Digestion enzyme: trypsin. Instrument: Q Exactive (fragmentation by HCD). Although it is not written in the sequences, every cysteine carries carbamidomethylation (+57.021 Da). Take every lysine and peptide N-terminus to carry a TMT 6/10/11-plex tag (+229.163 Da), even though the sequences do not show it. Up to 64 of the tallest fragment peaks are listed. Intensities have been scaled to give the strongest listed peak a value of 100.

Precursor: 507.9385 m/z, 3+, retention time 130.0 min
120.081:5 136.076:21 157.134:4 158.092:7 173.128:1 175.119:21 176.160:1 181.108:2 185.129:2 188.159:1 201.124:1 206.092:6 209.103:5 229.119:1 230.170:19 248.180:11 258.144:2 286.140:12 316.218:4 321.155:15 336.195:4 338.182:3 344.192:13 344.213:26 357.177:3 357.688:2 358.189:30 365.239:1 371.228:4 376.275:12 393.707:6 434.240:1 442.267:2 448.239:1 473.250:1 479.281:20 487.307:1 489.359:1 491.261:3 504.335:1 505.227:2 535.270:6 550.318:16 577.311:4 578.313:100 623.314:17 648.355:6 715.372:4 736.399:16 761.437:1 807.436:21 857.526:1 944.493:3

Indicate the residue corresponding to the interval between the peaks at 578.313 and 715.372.
Between the peaks lies a gap of 137.059, matching histidine (H), for which the residue mass is 137.059.

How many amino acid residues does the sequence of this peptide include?
11 residues long.

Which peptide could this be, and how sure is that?
NYAHALDGLYR
Chance of being right: 99%

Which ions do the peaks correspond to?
{"578.313": "b3", "358.189": "b4++", "344.213": "b1", "136.076": "immonium Y", "175.119": "y1", "807.436": "y7", "479.281": "a2", "230.170": "whole tag", "623.314": "y5", "736.399": "y6", "550.318": "a3", "321.155": "y2-NH3", "286.140": "LDG internal", "158.092": "y1-NH3", "393.707": "b5++", "209.103": "AH internal", "157.134": "AL-CO internal", "316.218": "a1", "715.372": "b4", "357.177": "ALDG internal", "944.493": "y8", "491.261": "y4-NH3", "338.182": "y2", "181.108": "AH-CO internal", "185.129": "AL internal", "201.124": "LD-CO internal", "434.240": "y3-NH3", "229.119": "LD internal"}

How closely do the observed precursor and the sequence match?
Compared with the calculated m/z (507.9386), the error amounts to -0.1 ppm.

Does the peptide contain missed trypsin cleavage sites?
Count: 0.

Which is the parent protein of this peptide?
Mitochondrial dicarboxylate carrier (SLC25A10, Q9UBX3), residues 140 to 150.